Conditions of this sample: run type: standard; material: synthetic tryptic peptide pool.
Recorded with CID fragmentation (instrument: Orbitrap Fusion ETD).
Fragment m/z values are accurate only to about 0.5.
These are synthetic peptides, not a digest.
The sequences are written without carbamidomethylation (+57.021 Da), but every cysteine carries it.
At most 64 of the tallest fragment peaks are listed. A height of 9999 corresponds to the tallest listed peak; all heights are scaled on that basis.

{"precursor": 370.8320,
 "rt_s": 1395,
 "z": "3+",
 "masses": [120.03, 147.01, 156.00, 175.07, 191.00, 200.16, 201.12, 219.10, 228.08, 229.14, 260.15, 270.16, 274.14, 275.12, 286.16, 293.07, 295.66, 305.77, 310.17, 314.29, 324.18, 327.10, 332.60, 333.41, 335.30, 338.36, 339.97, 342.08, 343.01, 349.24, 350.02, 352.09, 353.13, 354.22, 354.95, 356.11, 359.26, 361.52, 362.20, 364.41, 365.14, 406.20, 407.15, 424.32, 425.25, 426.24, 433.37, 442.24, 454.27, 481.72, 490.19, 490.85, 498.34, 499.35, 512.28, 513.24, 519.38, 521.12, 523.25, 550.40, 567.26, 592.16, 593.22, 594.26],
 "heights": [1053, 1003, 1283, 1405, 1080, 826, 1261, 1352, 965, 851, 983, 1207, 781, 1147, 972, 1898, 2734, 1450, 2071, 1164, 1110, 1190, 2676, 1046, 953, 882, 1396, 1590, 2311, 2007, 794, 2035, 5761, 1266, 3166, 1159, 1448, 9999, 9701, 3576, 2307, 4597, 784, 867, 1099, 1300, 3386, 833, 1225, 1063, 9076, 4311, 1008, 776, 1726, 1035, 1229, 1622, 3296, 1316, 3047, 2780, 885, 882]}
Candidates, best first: {"MNCDALLHH": "confident"}
Formula: C45H71N15O14S2; Monoisotopic mass: 1109.4746 Da; Precursor error: -0.4 ppm; Intensity explained: 30%; Peptide ends: one end was not made by the enzyme
Annotated peaks:
156.00	y(1)
228.08	b(2)-H2O
260.15	y(4) 2+
275.12	y(2)-H2O
293.07	y(2)
295.66	y(5) 2+
353.13	y(6) 2+ or b(6) 2+
406.20	y(3)
407.15	y(3) isotope
433.37	y(7) 2+
490.19	y(8) 2+
519.38	y(4)
521.12	b(4)
592.16	b(5)
593.22	b(5) isotope